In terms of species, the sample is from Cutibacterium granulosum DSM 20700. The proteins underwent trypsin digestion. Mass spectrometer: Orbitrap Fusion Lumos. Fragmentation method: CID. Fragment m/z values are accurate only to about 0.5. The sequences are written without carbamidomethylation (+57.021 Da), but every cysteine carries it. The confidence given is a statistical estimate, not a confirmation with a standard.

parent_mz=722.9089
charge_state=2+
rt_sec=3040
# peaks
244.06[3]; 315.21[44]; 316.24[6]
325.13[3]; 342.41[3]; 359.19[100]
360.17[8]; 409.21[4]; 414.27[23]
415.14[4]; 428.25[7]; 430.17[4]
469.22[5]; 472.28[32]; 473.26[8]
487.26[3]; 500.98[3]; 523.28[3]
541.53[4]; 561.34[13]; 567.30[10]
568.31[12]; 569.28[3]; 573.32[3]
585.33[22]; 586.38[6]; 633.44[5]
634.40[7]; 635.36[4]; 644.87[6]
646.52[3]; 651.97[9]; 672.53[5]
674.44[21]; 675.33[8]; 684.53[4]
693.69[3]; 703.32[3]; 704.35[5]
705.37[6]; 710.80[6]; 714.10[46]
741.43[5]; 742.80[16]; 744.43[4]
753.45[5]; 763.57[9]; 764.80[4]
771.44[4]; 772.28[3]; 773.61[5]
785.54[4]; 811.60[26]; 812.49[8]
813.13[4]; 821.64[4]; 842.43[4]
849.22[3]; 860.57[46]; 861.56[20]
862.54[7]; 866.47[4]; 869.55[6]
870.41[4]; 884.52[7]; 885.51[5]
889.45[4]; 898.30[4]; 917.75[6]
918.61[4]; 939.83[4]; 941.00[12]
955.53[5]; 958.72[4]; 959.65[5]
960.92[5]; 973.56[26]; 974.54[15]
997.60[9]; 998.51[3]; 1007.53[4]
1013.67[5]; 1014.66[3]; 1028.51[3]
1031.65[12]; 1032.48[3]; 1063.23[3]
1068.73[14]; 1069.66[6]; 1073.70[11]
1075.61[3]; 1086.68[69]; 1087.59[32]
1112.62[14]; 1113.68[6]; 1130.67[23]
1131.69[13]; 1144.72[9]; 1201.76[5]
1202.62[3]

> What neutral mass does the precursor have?
Subtract 1.00728 from the m/z and multiply the result by 2: 1443.803 Da.

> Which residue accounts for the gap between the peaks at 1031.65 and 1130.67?
Between the peaks lies a gap of 99.02, matching valine (V), for which the residue mass is 99.07.

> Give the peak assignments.
315.21 y3 +PAK; 414.27 y4 +V; 561.34 y5 +F; 674.44 y6 +I; 773.61 y7 +V; 860.57 y8 +S; 959.65 y9 +V; 1073.70 y10 +N; 1144.72 y11 +A; 1201.76 y12 +G; 651.97 y13(2+) +T; 585.33 b7; 771.44 b9 +SV; 884.52 b10 +I; 1031.65 b11 +F; 1130.67 b12 +V; 469.22 b6-NH3; 567.30 b7-H2O; 568.31 b7-NH3; 753.45 b9-H2O; 866.47 b10-H2O; 1013.67 b11-H2O; 1112.62 b12-H2O; 714.10 precursor-H2O(2+); 415.14 y4 isotope; 569.28 b7-NH3 isotope; 586.38 b7 isotope; 675.33 y6 isotope; 861.56 y8 isotope; 885.51 b10 isotope; 1014.66 b11-H2O isotope; 1032.48 b11 isotope; 1131.69 b12 isotope; 1202.62 y12 isotope

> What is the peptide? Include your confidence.
AATGANVSVIFVPAK (confidence 99%)